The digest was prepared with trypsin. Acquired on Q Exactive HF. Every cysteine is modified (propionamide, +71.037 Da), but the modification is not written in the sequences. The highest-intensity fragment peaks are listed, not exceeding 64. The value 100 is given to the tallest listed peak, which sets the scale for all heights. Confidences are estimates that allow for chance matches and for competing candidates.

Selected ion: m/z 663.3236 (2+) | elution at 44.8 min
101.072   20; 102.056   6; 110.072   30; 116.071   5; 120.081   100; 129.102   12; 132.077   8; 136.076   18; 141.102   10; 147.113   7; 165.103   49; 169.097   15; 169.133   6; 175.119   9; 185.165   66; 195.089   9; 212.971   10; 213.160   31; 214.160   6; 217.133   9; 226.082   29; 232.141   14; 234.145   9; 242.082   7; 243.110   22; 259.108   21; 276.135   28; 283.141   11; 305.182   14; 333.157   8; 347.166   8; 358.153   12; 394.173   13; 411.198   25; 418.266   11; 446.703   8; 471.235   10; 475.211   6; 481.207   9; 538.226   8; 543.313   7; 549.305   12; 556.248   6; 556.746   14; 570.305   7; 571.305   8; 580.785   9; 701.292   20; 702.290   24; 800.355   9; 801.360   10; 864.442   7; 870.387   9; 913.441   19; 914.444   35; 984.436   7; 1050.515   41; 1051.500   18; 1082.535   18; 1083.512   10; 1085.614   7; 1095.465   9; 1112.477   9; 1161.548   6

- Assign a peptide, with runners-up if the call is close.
  FQGEDTVMIASK (confidence 99%)

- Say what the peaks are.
  120.081 immonium F, 1050.515 y(10), 276.135 b(2), 259.108 b(2)-NH3, 101.072 immonium Q, 305.182 y(3), 129.102 y(1)-H2O, 549.305 y(5), 418.266 y(4), 580.785 y(11)-H2O^2, 234.145 y(2), 333.157 b(3), 864.442 y(8), 147.113 y(1), 1161.548 y(11)-NH3, 102.056 immonium E

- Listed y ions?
  y1, y2, y3, y4, y5, y8 and y10.

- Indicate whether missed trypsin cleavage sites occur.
  No site was missed.

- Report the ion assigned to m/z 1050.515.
  The ion y(10) gives the peak at m/z 1050.515; it corresponds to the last 10 residues (GEDTVMIASK), charge 1+.